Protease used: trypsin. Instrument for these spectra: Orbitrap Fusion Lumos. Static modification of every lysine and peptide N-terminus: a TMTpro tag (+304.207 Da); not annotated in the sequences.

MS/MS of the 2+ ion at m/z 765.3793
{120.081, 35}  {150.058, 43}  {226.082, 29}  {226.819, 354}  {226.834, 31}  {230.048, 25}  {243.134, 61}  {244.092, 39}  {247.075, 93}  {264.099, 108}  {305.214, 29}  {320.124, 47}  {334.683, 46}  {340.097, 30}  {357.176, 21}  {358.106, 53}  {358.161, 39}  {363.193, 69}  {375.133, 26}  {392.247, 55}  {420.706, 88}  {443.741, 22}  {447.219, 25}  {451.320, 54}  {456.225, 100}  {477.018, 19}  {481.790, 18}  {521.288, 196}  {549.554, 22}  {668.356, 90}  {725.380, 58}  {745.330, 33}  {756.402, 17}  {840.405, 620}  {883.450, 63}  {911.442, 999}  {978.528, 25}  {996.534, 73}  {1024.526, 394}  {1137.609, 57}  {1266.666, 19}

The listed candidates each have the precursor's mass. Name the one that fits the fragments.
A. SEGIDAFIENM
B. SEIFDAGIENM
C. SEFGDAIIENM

SEFGDAIIENM, listed as C.

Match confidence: almost certain
Peak identities: {"120.081": "Imm-F", "150.058": "y1", "226.082": "EN-H2O internal", "243.134": "IE internal", "244.092": "EN internal", "247.075": "y2-NH3", "264.099": "y2", "305.214": "intact tag", "320.124": "FGD internal", "357.176": "IEN internal", "375.133": "y3-H2O", "392.247": "b1", "521.288": "b2", "668.356": "b3", "725.380": "b4", "840.405": "b5", "883.450": "a6", "911.442": "b6", "996.534": "a7", "1024.526": "b7", "1137.609": "b8"}